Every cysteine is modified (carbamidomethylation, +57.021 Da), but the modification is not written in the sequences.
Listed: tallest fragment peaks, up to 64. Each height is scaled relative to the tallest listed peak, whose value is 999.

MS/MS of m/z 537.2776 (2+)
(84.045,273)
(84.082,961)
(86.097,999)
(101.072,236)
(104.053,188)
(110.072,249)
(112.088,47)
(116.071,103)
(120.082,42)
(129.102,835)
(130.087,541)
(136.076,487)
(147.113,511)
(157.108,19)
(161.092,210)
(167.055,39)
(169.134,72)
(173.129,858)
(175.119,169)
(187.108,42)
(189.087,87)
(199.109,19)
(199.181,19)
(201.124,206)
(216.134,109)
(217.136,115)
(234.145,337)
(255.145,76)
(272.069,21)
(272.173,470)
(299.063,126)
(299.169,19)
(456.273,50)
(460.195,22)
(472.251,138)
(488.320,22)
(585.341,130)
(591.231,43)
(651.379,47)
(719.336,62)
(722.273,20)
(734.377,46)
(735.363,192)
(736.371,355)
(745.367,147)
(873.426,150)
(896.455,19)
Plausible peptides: {"SIQCLAEPR": "90%"}
Matched intensity: 39%
Bond coverage: 6 of 8
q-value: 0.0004
Protein: Protein PIN-LIKES 2 (PILS2, Q9C999)
Protein positions: 261-269
Neutral mass: 1072.541 Da
Ion assignments:
y1 175.119
y2 272.173
y4 472.251
y5 585.341
y6 745.367
y7 873.426
b2 201.124
y1-H2O 157.108
y2-NH3 255.145
a2 173.129
Imm-E-H2O 84.045
Imm-L/I 86.097
Imm-Q 101.072
Imm-R-NH3 112.088

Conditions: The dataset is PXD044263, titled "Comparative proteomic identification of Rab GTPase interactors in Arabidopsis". The material is from Arabidopsis thaliana. The sample: strain: Col-0; material: roots; treatment: naphthyl acetic acid; dose: 5 µM; time: 3 days after treatment (17 days growth); medium: 0.3x Murashige and Skoog, 1% sucrose, liquid; extract: anti-GFP co-immunoprecipitation of crosslinked microsomes. Digestion of the proteins employed trypsin. Instrument: Q Exactive.